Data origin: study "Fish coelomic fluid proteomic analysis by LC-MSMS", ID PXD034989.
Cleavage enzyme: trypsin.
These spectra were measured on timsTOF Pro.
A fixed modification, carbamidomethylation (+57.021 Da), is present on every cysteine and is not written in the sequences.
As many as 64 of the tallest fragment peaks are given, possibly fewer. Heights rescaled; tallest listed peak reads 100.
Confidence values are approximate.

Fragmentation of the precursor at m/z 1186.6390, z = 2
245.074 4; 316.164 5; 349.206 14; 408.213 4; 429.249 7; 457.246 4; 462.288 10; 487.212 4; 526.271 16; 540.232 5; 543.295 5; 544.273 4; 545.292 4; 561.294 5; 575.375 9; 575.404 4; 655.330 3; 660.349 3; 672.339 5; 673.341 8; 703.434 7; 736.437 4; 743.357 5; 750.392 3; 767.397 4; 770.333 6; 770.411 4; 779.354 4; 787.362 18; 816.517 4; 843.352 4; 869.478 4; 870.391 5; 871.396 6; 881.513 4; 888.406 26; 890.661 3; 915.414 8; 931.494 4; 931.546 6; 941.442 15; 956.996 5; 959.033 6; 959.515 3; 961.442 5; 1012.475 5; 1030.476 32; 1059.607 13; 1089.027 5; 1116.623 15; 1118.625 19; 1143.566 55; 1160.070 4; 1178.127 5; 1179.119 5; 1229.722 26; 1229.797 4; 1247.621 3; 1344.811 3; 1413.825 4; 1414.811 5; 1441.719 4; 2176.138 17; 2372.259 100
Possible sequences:
#1 LVPYAQDTAALLGQDLQLLTTK, probability 90%
PTMs: none | Chemical formula: C107H178N26O34 | Cleavages seen: 10 of 21 | Source protein: Apolipoprotein E (apoe, A0A8K9XM43) | Protein positions: 100-121 | Neutral mass: 2371.263 Da
Labelled peaks: [(349.206, "y3"), (462.288, "y4"), (575.375, "y5"), (703.434, "y6"), (816.517, "y7"), (931.546, "y8"), (1059.607, "y9"), (1116.623, "y10"), (1229.722, "y11"), (1413.825, "y13"), (1178.127, "prec-NH3(2+)")]